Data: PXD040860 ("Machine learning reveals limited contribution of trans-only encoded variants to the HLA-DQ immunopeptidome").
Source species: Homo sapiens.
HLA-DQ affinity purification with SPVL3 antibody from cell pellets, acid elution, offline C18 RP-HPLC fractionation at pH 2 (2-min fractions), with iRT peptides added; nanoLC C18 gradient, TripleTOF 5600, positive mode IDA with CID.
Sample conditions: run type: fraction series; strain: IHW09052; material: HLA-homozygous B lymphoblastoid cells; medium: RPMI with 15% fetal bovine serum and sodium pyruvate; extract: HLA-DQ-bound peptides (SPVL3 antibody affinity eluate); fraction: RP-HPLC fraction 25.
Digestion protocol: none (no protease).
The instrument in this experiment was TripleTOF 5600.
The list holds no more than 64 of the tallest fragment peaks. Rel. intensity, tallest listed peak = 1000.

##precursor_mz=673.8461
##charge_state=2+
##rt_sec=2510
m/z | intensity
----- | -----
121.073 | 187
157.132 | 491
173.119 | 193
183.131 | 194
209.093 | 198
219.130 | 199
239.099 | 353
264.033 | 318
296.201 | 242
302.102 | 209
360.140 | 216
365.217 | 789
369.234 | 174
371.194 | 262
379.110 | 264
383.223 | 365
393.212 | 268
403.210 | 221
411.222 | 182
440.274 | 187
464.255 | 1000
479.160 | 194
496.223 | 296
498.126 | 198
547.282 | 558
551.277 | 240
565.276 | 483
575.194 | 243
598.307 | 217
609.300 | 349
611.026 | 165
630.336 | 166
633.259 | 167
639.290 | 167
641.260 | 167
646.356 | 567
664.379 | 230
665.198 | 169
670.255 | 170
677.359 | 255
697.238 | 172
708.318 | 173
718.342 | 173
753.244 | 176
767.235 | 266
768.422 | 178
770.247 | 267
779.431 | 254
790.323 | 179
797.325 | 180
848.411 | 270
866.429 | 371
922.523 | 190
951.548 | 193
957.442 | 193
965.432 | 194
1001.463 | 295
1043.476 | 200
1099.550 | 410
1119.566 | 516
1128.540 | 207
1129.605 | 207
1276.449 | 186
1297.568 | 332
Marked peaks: 219.130 = y2; 209.093 = b2; 393.212 = b4; 464.255 = b5; 565.276 = b6; 664.379 = b7; 866.429 = b9; 1128.540 = b11; 547.282 = b6-H2O; 646.356 = b7-H2O; 848.411 = b9-H2O; 365.217 = a4
Best match: [Gln->pyro-Glu]-QPAIATVDSYVIS
How sure: 99%
Next best: none
Elemental formula: C61H95N13O21; Error: +0.8 ppm; Share of listed intensity explained: 30%; Backbone bonds with an ion: 7 of 12; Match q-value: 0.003; Protein: Tenascin (TNC, P24821); Location: 1820-1832; Organism: Homo sapiens; Residues the ladder does not order: Q1-P2, A3-I4, D8-S9, Y10-V11, I12-S13